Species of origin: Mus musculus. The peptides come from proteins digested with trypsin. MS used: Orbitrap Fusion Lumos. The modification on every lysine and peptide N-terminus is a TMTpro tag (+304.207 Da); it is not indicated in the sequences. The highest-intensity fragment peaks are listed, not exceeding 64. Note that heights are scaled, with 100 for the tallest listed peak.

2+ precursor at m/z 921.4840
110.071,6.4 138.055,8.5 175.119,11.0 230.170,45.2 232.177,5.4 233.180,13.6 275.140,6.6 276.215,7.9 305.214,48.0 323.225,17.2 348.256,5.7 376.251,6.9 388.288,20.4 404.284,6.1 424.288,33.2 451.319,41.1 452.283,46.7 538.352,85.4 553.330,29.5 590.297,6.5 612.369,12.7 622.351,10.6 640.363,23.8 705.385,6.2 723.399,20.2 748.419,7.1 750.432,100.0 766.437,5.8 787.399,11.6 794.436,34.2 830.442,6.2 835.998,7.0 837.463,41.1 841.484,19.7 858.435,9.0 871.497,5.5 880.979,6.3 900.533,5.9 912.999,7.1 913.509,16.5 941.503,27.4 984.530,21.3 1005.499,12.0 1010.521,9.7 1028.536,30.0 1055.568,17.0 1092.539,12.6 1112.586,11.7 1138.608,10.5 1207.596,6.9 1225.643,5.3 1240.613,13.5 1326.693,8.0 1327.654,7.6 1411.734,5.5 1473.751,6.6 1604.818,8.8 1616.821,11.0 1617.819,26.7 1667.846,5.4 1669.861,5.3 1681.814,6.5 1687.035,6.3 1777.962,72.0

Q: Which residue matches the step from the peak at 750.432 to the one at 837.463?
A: A difference of 87.031 is observed; it matches serine (S), residue mass 87.032.

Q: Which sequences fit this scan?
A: {"FTSM(ox)AFSPDSK": "very high"}

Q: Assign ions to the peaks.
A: 750.432 y4; 538.352 y2; 305.214 cleaved tag; 452.283 b1; 837.463 y5; 451.319 y1; 794.436 b5-CH4SO; 424.288 a1; 1028.536 b7-CH4SO; 553.330 b2; 941.503 b6-CH4SO; 640.363 b3; 984.530 y6; 723.399 b4-CH4SO; 1055.568 y7; 1240.613 b9-CH4SO; 612.369 a3; 1092.539 b7; 1005.499 b6; 787.399 b4; 622.351 b3-H2O; 1138.608 y8-CH4SO; 858.435 b5; 1326.693 y10-CH4SO; 1327.654 b10-CH4SO; 830.442 a5; 1225.643 y9-CH4SO

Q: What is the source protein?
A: Cilia- and flagella-associated protein 57 (Cfap57, Q9D180), residues 110 to 120.

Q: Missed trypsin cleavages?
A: No site was missed.

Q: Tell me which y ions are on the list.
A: y1, y2, y4, y5, y6 and y7.

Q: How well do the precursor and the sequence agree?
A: +0.4 ppm, based on a calculated m/z of 921.4836.